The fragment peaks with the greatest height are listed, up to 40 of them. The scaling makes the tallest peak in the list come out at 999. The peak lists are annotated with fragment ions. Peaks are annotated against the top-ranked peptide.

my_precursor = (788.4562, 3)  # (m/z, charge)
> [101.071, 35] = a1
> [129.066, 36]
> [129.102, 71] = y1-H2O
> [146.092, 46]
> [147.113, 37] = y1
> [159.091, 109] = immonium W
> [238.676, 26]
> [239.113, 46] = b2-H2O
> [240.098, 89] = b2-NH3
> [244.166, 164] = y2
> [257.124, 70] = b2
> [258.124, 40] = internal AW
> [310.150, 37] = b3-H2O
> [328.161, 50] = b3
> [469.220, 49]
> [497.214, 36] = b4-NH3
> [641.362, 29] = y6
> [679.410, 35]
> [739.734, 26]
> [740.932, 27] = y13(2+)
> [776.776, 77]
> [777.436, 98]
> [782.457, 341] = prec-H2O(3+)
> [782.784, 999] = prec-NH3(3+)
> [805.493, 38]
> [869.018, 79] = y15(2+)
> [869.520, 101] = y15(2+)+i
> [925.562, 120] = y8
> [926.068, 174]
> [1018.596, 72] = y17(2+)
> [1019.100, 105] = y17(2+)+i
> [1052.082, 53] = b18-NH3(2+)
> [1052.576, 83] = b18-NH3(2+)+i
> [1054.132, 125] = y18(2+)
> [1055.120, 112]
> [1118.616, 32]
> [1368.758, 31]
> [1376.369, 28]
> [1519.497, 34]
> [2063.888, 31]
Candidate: QQAWIQKISELIKRPNVSPK
Confidence: 0.90
PTMs: none
Elemental formula: C107H179N31O29
Calculated monoisotopic mass: 2362.3485 Da
Mass error: -0.7 ppm
Bond coverage: 8 of 19
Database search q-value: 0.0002
Species: Homo sapiens
Order not fixed by the main ion series: W4-I5, Q6-K7, I8-I12, K13-R14, P15-S18

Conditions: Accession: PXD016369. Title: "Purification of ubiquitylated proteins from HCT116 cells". Organism: Homo sapiens. Conditions of this sample: strain: HCT116; material: cells; health: colon carcinoma; treatment: untreated; dose: 0 M; time: 0 min; extract: di-Gly peptide enrichment of TUBE-captured ubiquitylated proteins. The protease here was trypsin. Tandem mass spectra were obtained on Q Exactive.